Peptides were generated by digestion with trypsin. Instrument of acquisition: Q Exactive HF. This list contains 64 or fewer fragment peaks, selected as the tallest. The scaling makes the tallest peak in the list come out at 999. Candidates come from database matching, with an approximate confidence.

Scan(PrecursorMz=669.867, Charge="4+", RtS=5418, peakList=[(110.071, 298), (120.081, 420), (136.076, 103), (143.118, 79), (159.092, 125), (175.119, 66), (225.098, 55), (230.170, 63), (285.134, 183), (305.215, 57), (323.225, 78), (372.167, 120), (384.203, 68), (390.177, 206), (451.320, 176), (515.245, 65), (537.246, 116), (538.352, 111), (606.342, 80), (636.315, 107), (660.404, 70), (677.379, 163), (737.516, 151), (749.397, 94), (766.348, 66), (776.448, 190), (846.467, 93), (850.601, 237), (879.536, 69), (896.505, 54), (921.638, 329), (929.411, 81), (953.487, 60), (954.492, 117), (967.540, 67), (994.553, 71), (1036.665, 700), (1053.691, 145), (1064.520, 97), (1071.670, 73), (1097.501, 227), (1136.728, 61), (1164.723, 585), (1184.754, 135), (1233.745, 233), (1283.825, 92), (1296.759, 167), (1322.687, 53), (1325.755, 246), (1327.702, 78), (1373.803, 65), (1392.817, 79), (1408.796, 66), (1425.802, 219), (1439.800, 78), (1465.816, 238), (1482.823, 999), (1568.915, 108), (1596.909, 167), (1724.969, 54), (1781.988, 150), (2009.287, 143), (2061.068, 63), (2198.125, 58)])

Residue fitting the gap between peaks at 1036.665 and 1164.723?
The residue matching the gap of 128.058 is glutamine (Q), residue mass 128.059.

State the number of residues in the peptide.
Residue count: 18.

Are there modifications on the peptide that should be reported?
Yes; a TMTpro tag on the N-terminus, a TMTpro tag on K1 and carbamidomethylation on C6.

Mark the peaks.
y3 = 390.177, y4 = 537.246, y5 = 636.315, y6 = 749.397, y8 = 953.487, b1 = 737.516, b2 = 850.601, b3 = 921.638, b4 = 1036.665, b5 = 1164.723, b7 = 1425.802, b8 = 1482.823, y3-H2O = 372.167, y9-NH3 = 1064.520, a5 = 1136.728, int(HS) = 225.098, int(FH) = 285.134, int(VFH) = 384.203, imm. H = 110.071, imm. F = 120.081, cleaved tag = 305.215

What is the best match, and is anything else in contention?
(+304.21)-K(+304.21)LADQC(+57.02)TGLQGFLVFHSF (confidence 99%)

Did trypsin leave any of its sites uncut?
1 (after K1).

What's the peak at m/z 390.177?
The signal at m/z 390.177 corresponds to y3, namely the last 3 residues (HSF), charge 1+.

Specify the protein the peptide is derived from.
Tubulin alpha-1A chain (Tuba1a, P68370), residues 124 to 141; the same sequence is also encoded elsewhere (other genes: 3).

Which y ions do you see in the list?
y3, y4, y5, y6 and y8.